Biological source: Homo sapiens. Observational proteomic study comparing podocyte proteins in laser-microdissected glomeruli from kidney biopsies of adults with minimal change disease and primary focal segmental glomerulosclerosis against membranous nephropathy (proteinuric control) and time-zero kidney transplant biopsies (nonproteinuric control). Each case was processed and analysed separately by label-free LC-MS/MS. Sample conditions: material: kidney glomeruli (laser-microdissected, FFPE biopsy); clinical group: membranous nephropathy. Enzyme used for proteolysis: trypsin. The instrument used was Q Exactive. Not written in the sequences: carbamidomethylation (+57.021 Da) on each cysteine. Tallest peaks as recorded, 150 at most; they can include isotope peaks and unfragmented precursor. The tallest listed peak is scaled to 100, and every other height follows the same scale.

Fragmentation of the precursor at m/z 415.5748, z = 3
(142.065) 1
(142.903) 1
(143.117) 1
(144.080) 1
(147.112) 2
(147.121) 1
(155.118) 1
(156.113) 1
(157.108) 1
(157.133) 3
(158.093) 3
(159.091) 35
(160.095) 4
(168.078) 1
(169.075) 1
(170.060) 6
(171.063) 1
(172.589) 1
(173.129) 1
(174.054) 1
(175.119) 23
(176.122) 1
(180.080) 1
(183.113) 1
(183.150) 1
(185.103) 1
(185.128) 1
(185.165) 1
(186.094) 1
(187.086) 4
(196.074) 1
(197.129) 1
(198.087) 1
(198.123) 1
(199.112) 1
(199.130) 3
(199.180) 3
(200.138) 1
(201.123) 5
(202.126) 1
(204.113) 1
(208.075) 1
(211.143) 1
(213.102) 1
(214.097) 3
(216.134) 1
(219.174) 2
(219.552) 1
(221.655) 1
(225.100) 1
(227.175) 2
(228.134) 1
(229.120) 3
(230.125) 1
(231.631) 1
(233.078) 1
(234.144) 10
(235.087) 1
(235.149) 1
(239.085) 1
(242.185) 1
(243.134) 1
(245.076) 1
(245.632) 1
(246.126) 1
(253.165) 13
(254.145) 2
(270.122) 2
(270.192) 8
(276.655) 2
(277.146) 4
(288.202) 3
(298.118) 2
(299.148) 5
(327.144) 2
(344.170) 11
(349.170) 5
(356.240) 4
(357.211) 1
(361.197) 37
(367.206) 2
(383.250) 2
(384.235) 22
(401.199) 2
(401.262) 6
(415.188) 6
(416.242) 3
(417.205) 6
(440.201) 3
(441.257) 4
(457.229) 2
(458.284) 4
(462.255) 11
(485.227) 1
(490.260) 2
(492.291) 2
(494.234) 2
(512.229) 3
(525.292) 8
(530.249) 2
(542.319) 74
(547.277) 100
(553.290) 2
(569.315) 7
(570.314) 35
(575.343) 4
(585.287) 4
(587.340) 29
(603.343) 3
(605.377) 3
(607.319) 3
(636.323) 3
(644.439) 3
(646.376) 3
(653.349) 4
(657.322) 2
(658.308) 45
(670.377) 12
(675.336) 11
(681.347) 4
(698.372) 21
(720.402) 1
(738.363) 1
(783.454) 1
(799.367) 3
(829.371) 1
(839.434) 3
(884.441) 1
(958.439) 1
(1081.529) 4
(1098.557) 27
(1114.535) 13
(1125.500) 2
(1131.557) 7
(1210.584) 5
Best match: LKDLEALLN[Deamidated]SK, 0.90
Elemental formula: C55H97N13O19; Precursor mass error: +0.2 ppm; Matched intensity: 7%; Precursor neutral mass: 1243.703 Da; Residues the ladder does not order: L1-K2, L4-E5
Marked peaks: b6 at 670.377, y4 at 462.255, y2 at 234.144, y3 at 349.170, b6-17 at 653.349, y5 at 575.343, y6 at 646.376, y1 at 147.112, y2-18 at 216.134, b3 at 357.211, y2 isotope at 235.149, b7 at 783.454, y4^2 at 231.631, b2 at 242.185